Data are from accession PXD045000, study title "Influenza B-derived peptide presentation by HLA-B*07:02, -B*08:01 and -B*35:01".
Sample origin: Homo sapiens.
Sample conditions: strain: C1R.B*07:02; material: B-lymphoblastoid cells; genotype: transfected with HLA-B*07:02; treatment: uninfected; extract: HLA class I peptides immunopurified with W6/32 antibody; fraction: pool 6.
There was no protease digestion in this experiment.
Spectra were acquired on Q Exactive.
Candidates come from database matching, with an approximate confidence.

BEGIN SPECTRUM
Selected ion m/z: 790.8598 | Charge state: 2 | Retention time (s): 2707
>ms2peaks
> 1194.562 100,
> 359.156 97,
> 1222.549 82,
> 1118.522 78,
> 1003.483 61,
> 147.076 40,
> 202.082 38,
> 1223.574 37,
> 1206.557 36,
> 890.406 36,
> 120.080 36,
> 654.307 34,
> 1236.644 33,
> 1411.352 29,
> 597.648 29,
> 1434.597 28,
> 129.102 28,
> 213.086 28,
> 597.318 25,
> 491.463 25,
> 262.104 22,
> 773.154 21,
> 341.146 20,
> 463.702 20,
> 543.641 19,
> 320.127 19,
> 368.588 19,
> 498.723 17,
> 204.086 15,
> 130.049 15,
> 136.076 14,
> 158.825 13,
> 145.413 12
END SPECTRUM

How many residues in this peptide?
Residue count: 13.

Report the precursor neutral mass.
The neutral mass is 1579.705 Da, from (m/z − 1.00728) × 2.

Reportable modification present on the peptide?
No.

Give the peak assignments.
y1 +Q = 147.076 | y2 +D = 262.104 | y3 +P = 359.156 | y7 = 890.406 | y8 +L = 1003.483 | y9 +D = 1118.522 | b2 +SN = 202.082 | b10 = 1222.549 | y1-17 = 130.049 | y3-18 = 341.146 | a10 = 1194.562 | PD internal = 213.086 | imm(F) = 120.080

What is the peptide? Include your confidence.
SNNFDLNRNFPDQ, almost certain

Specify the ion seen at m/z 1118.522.
m/z 1118.522 is identified as y9, representing the last 9 residues (DLNRNFPDQ), charge 1+.

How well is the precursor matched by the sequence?
+2.2 ppm, based on a calculated m/z of 790.8580.